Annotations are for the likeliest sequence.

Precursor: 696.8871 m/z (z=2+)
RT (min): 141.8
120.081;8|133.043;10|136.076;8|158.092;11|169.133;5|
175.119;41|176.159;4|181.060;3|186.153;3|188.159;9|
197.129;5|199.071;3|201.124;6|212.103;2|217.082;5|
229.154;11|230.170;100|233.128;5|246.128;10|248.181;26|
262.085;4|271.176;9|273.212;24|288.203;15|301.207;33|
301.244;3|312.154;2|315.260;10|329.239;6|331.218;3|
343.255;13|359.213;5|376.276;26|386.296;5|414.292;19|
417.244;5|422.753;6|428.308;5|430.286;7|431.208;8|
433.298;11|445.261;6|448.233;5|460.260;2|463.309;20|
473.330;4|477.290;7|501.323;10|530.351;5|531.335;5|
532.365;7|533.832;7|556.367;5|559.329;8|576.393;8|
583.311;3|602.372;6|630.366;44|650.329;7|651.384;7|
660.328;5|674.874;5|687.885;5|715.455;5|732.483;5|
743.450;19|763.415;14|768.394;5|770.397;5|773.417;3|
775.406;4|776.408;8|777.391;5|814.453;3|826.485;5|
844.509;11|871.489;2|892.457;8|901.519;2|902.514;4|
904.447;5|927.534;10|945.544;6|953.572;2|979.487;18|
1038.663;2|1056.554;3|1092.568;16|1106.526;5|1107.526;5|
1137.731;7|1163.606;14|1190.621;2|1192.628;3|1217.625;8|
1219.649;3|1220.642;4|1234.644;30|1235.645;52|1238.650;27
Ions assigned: y1 +R at 175.119 | y2 +L at 288.203 | y3 +C[Carbamidomethyl] at 448.233 | y5 +TT at 650.329 | y6 +L at 763.415 | y7 +E at 892.457 | y8 +S at 979.487 | y9 +L at 1092.568 | b1 +[TMT6plex]-A at 301.207 | b2 +L at 414.292 | b3 +S at 501.323 | b4 +E at 630.366 | b5 +L at 743.450 | b7 +TT at 945.544 | y1-NH3 at 158.092 | y2-NH3 at 271.176 | y3-NH3 at 431.208 | b6-H2O at 826.485 | b7-H2O at 927.534 | a1 at 273.212 | a2 at 386.296 | a3 at 473.330 | a4 at 602.372 | a5 at 715.455 | precursor-H2O^2 at 687.885 | Imm-C(cam) at 133.043 | intact tag at 230.170
Top hit: [TMT6plex]-ALSELTTC[Carbamidomethyl]LR
Confidence: confident
Modified residues: a TMT 6/10/11-plex tag on the N-terminus and carbamidomethylation on C8
Chemical formula: C56[13C]4H106N15[15N]O19S
Theoretical neutral mass: 1391.7645 Da
Explained intensity: 45%
Cleavages seen: 8 of 9
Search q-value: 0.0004
Precursor neutral mass: 1391.760 Da
Order not shown by the fragments: none

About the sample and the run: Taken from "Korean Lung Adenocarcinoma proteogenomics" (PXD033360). The specimen is from Homo sapiens. Experimental condition: material: lung tissue; clinical group: never-smoker lung adenocarcinoma without EGFR or ALK alteration; extract: tryptic peptides, high-pH reversed-phase fraction, global proteome; fraction: 6. enzyme=trypsin. Instrument and fragmentation method: Q Exactive, HCD.